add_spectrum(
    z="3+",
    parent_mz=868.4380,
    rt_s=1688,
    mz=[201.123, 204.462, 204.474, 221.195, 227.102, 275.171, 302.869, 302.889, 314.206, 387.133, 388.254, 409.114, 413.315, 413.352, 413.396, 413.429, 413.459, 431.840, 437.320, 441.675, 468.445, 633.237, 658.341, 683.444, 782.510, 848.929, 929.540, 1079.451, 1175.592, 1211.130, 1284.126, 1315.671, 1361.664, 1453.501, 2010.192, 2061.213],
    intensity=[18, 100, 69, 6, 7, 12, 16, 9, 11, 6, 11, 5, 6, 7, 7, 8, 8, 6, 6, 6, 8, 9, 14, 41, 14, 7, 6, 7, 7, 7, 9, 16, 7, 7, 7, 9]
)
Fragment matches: 275.171 -> y3 | 388.254 -> y4 | 683.444 -> y7 | 782.510 -> y8 | 929.540 -> y9 | 1315.671 -> y12 | 658.341 -> y12++ | 201.123 -> b2 | 314.206 -> b3 | 387.133 -> internal PEC(cam) | 633.237 -> internal PEC(cam)M(ox)V
Rank 1: SILIDESTQATEPEC(cam)M(ox)VPVVLGAK (very likely, 90%)
PTMs: carbamidomethylation on C15 and oxidation on M16 | Source protein: Regulator of nonsense transcripts 1 (Upf1, Q9EPU0) | Location: 638-661 | Species: Mus musculus | Measured neutral mass: 2602.292 Da

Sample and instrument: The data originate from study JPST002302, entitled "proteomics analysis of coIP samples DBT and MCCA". The sample was sourced from Mus musculus. Sample details: treatment: IgG control pull-down. Proteolytic enzyme: trypsin. Instrument: Q Exactive, HCD.